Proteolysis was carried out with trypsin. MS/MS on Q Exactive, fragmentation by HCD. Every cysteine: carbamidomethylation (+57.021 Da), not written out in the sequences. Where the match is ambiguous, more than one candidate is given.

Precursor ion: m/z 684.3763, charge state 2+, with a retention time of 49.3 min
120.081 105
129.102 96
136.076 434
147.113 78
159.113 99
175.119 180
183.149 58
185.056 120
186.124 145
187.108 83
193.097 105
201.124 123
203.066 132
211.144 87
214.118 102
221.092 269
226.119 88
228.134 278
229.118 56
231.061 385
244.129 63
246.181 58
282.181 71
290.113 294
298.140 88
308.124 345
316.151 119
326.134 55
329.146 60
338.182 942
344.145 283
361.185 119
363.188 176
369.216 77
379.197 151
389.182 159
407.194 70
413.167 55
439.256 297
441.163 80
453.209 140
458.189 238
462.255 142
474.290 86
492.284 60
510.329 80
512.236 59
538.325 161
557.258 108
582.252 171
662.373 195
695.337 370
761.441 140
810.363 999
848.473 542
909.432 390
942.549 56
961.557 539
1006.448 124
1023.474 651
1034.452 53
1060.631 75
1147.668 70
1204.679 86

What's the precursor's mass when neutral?
1366.738 Da, the result of (m/z minus 1.00728) times 2.

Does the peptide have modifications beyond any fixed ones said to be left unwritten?
Negative.

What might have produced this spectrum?
YGSVLSVSIVTDK - firm

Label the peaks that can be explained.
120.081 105 ?
129.102 96 y1-H2O
136.076 434 Imm-Y
147.113 78 y1
159.113 99 ?
175.119 180 ?
183.149 58 ?
185.056 120 ?
186.124 145 ?
187.108 83 ?
193.097 105 a2
201.124 123 ?
203.066 132 ?
211.144 87 ?
214.118 102 ?
221.092 269 b2
226.119 88 ?
228.134 278 ?
229.118 56 ?
231.061 385 ?
244.129 63 y2-H2O
246.181 58 ?
282.181 71 ?
290.113 294 b3-H2O
298.140 88 internal VTD-H2O
308.124 345 b3
316.151 119 internal VTD
326.134 55 ?
329.146 60 ?
338.182 942 ?
344.145 283 ?
361.185 119 ?
363.188 176 y3
369.216 77 ?
379.197 151 a4
389.182 159 b4-H2O
407.194 70 b4
413.167 55 ?
439.256 297 ?
441.163 80 ?
453.209 140 ?
458.189 238 ?
462.255 142 y4
474.290 86 ?
492.284 60 ?
510.329 80 ?
512.236 59 ?
538.325 161 ?
557.258 108 ?
582.252 171 ?
662.373 195 y6
695.337 370 ?
761.441 140 y7
810.363 999 ?
848.473 542 y8
909.432 390 ?
942.549 56 ?
961.557 539 y9
1006.448 124 ?
1023.474 651 ?
1034.452 53 ?
1060.631 75 y10
1147.668 70 y11
1204.679 86 y12
Further peaks fit a co-eluting peptide: DDINVDLEDYR/2 at m/z 683.81, with y1 (175.12) | b2 (231.06) | y2 (338.18) | b3 (344.15) | y3 (453.21) | b4 (458.19) | b5 (557.26) | y4 (582.25) | y5 (695.34) | y6 (810.36) | y7 (909.43) | y8 (1023.47)